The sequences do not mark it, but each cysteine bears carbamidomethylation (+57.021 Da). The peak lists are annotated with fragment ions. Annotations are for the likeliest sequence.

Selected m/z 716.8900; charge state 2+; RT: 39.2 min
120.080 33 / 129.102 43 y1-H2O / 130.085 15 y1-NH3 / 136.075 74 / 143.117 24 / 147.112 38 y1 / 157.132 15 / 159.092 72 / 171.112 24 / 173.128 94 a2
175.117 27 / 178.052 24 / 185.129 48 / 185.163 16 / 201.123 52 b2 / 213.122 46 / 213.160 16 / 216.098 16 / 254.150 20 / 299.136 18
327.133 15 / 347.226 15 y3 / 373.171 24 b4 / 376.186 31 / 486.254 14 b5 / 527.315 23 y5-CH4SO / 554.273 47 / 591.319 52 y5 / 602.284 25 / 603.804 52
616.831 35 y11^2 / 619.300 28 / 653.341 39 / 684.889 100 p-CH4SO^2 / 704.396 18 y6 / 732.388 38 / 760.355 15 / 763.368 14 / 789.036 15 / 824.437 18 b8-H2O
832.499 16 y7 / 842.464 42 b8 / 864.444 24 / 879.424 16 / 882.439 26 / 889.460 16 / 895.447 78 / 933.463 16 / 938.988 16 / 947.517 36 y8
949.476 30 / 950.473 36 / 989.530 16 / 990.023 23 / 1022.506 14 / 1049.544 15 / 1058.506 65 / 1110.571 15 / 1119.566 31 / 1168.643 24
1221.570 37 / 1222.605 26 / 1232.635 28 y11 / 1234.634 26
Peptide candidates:
#1 SLGDLDKLPM[Oxidation]SLK 0.99
Modified residues: oxidation on M10
Molecular formula: C62H109N15O21S
Calculated mass: 1431.7643 Da
Precursor mass error: +0.8 ppm
Share of listed intensity explained: 33%
Bonds covered: 8 of 12
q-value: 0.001
Residues whose order the peaks leave open: S1-L2, G3-D4, P9-M10, S11-L12

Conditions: The peptides result from digestion with trypsin. Fragmentation by HCD; spectra measured on LTQ Orbitrap Elite.